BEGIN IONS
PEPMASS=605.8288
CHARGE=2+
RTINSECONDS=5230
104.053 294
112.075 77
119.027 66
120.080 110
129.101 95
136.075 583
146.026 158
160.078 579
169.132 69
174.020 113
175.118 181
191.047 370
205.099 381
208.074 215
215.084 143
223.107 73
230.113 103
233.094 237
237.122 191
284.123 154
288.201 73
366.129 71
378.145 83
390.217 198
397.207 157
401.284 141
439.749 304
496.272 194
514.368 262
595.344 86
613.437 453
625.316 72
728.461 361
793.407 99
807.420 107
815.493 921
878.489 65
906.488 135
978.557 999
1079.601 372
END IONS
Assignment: MTYSDVIILR
Conf.: 99%
PTMs: none
Monoisotopic mass: 1209.6427 Da
Precursor error: +0.2 ppm
Share of listed intensity explained: 59%
Protein: Helix-turn-helix transcriptional regulator (GXM18_21410, A0ABX6JGA7)
Position in protein: 1-10
Order not shown by the fragments: none
What each peak is: 104.053 [M immonium], 136.075 [Y immonium], 175.118 [y1], 205.099 [a2], 215.084 [b2-H2O], 233.094 [b2], 288.201 [y2], 366.129 [internal YSD], 378.145 [b3-H2O], 401.284 [y3], 514.368 [y4], 613.437 [y5], 728.461 [y6], 815.493 [y7], 978.557 [y8], 1079.601 [y9]

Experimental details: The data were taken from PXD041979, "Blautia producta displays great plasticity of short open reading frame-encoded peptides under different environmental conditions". The origin of the sample is Blautia producta ATCC 27340 = DSM 2950. Experimental condition: strain: DSM 2950; genome: CP039126; material: cells; time: exponential phase; medium: YCFA; extract: low-molecular-weight fraction, basic depletion (ACN/TEAB). The proteins were cleaved with trypsin. Fragmentation: HCD.